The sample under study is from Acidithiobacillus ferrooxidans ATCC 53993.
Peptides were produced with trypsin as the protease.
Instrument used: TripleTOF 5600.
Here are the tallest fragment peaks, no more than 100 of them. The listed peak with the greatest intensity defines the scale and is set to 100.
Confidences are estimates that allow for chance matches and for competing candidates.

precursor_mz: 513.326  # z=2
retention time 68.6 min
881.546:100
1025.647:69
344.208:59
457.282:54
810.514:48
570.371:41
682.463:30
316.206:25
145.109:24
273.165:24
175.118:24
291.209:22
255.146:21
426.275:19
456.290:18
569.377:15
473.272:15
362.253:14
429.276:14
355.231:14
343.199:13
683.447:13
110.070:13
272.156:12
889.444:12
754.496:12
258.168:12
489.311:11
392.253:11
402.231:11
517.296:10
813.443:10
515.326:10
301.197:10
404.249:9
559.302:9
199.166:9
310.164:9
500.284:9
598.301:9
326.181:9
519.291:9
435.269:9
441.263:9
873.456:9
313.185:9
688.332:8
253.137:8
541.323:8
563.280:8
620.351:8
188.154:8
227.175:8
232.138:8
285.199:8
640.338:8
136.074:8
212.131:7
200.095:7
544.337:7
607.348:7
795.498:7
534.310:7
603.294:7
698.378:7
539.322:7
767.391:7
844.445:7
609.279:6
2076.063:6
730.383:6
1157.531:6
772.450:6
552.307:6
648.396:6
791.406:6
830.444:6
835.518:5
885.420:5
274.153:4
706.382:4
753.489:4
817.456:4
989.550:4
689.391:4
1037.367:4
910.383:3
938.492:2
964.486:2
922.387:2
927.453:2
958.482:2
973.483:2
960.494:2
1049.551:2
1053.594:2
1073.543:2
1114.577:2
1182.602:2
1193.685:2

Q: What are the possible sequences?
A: (itraq4)-AGAILIAPR
Match confidence: 99%

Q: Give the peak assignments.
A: 1025.647 is precursor, 344.208 is b3, 457.282 is b4, 810.514 is y8, 570.371 is b5, 682.463 is y6, 316.206 is a3, 145.109 is tag ion, 273.165 is b2, 175.118 is y1, 255.146 is y2-17, 456.290 is y4, 569.377 is y5, 355.231 is int GAIL, 683.447 is b6, 754.496 is b7, 326.181 is y3-17, 188.154 is a1, 753.489 is y7

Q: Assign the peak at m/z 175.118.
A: The ion y1 gives the peak at m/z 175.118; it corresponds to the last residue (R), charge 1+.

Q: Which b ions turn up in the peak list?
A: b2, b3, b4, b5, b6 and b7.

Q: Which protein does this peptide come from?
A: UDP-3-O-acylglucosamine N-acyltransferase (lpxD, A0A2W1KH08), residues 58 to 66.

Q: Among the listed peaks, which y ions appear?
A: y1, y4, y5, y6, y7 and y8.